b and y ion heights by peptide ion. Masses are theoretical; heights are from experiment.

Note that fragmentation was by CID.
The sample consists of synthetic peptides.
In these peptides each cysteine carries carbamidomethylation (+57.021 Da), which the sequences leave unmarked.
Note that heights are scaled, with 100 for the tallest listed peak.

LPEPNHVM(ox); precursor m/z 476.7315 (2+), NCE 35
  420.189: 100% = y7(2+)
  613.276: 30% = y5
  742.319: 12% = y6
  340.187: 11% = b3
  787.410: 9% = b7
  211.144: 6% = b2
  688.341: 6% = b6
  166.053: 5% = y1
  265.122: 5% = y2
  839.372: 4% = y7
  394.208: 3% = b7(2+)
  402.181: 2% = y3

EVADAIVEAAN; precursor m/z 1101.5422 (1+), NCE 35
  969.489: 100% = b10
  898.452: 53% = b9
  827.415: 21% = b8
  698.372: 12% = b7
  599.304: 8% = b6
  503.246: 2% = y5
  687.367: 1% = y7
  802.394: 1% = y8
  873.431: 1% = y9

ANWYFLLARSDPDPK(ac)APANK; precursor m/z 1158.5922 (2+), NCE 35
  1549.743: 100% = b13
  767.441: 90% = y7
  1337.681: 86% = y12
  979.504: 54% = b8
  429.246: 18% = y4
  1887.939: 18% = b16
  500.283: 7% = y5
  1816.902: 7% = b15
  1135.605: 6% = b9
  1408.718: 6% = y13
  891.481: 4% = y16(2+)
  1094.548: 4% = y10
  908.466: 3% = b7
  944.473: 3% = b16(2+)
  1222.637: 3% = b10
  1521.802: 3% = y14
  882.468: 2% = y8
  992.999: 2% = b17(2+)
  1028.518: 2% = b18(2+)
  1066.052: 2% = y18(2+)
  1123.074: 2% = y19(2+)
  1181.580: 2% = y11
  1634.886: 2% = y15
  682.298: 1% = b5
  795.382: 1% = b6
  817.947: 1% = y15(2+)
  908.954: 1% = b15(2+)
  973.013: 1% = y17(2+)
  1085.539: 1% = b19(2+)
  1434.716: 1% = b12
  1781.954: 1% = y16

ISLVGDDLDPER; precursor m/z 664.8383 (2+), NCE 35
  916.401: 100% = y8
  401.214: 51% = y3
  564.780: 34% = y10(2+)
  928.462: 30% = b9
  1015.469: 29% = y9
  516.241: 24% = y4
  413.276: 17% = b4
  859.379: 16% = y7
  629.325: 13% = y5
  314.207: 12% = b3
  608.296: 10% = y11(2+)
  508.238: 8% = y9(2+)
  585.324: 8% = b6
  700.351: 8% = b7
  744.352: 7% = y6
  1128.553: 7% = y10
  813.435: 6% = b8
  470.297: 4% = b5
  201.123: 3% = b2
  1154.558: 3% = b11
  458.704: 2% = y8(2+)
  1215.585: 2% = y11
  1025.515: 1% = b10

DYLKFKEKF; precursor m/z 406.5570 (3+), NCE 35
  470.287: 100% = y7(2+)
  279.098: 11% = b2
  398.224: 11% = b6(2+)
  526.792: 9% = b8(2+)
  413.745: 8% = y6(2+)
  551.319: 7% = y4
  166.086: 6% = y1
  698.387: 6% = y5
  349.697: 5% = y5(2+)
  392.182: 4% = b3
  423.224: 3% = y3
  462.745: 3% = b7(2+)
  276.163: 2% = y4(2+)
  294.181: 1% = y2

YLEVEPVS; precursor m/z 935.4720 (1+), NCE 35
  634.308: 100% = b5
  830.429: 68% = b7
  302.171: 13% = y3
  431.214: 12% = y4
  505.266: 12% = b4
  406.197: 10% = b3
  731.361: 9% = b6
  530.282: 4% = y5
  659.325: 4% = y6
  277.155: 3% = b2
  772.409: 2% = y7

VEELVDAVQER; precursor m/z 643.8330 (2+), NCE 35
  717.353: 100% = y6
  816.421: 51% = y7
  570.313: 43% = b5
  432.220: 42% = y3
  855.446: 32% = b8
  471.245: 26% = b4
  1058.548: 25% = y9
  531.289: 24% = y4
  602.326: 22% = y5
  756.377: 19% = b7
  929.505: 18% = y8
  358.161: 15% = b3
  229.118: 11% = b2
  529.777: 10% = y9(2+)
  685.340: 10% = b6
  359.180: 8% = y6(2+)
  983.504: 8% = b9
  304.162: 7% = y2
  594.299: 5% = y10(2+)
  1112.547: 5% = b10

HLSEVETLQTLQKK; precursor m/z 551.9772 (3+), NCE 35
  702.391: 100% = y12(2+)
  758.933: 44% = y13(2+)
  745.457: 24% = y6
  617.398: 22% = y5
  251.150: 17% = b2
  480.298: 16% = y8(2+)
  695.336: 14% = b6
  796.384: 14% = b7
  516.350: 8% = y4
  566.293: 8% = b5
  398.695: 5% = b7(2+)
  429.774: 5% = y7(2+)
  467.225: 5% = b4
  594.353: 5% = y10(2+)
  658.875: 5% = y11(2+)
  858.541: 5% = y7
  909.468: 5% = b8
  569.791: 4% = b10(2+)
  959.588: 4% = y8
  403.266: 3% = y3
  754.409: 3% = b13(2+)
  275.208: 2% = y2
  309.203: 2% = y5(2+)
  373.232: 2% = y6(2+)
  455.237: 2% = b8(2+)
  519.267: 2% = b9(2+)
  544.819: 2% = y9(2+)
  1037.526: 2% = b9
  338.182: 1% = b3

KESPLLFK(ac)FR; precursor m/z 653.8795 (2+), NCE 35
  1049.614: 100% = y8
  962.582: 96% = y7
  639.361: 67% = y4
  1178.657: 59% = y9
  752.445: 30% = y5
  492.293: 20% = y3
  345.177: 16% = b3
  525.311: 15% = y8(2+)
  481.795: 13% = y7(2+)
  865.529: 10% = y6
  258.145: 9% = b2
  668.398: 9% = b6
  815.466: 7% = b7
  322.187: 6% = y2
  555.314: 6% = b5
  985.572: 6% = b8
  1132.640: 6% = b9
  493.289: 3% = b8(2+)
  589.832: 3% = y9(2+)
  566.824: 2% = b9(2+)
  408.237: 1% = b7(2+)